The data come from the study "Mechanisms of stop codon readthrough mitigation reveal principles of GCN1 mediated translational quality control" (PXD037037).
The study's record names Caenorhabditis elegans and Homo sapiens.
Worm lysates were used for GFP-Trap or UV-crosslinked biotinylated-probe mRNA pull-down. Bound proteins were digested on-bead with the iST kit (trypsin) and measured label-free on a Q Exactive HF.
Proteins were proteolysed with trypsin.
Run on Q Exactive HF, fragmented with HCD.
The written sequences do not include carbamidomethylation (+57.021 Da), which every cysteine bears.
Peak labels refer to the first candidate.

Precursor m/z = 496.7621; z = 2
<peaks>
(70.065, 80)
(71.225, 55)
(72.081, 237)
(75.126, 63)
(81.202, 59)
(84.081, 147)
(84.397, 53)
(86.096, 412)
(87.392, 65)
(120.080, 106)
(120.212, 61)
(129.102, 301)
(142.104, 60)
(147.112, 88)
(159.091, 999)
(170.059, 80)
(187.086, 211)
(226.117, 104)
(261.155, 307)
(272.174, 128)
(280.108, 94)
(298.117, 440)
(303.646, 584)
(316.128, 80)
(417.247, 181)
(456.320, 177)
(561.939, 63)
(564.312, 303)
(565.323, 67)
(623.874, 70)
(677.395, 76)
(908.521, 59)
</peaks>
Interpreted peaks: 72.081 = V immonium, 84.081 = K-17 immonium, 86.096 = L/I immonium, 120.080 = F immonium, 129.102 = y1-18, 147.112 = y1, 159.091 = W immonium, 261.155 = y2, 298.117 = b2-18, 316.128 = b2, 417.247 = y4, 564.312 = y5, 677.395 = y6
Ranking: {"(ac)-SWLFGVNK": "near certain"}
PTMs: acetylation on the N-terminus | Elemental formula: C48H69N11O12 | Intensity explained: 63% | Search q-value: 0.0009 | Protein match: ATPase family AAA domain-containing protein 3B (ATAD3B, Q5T9A4) | Species: Homo sapiens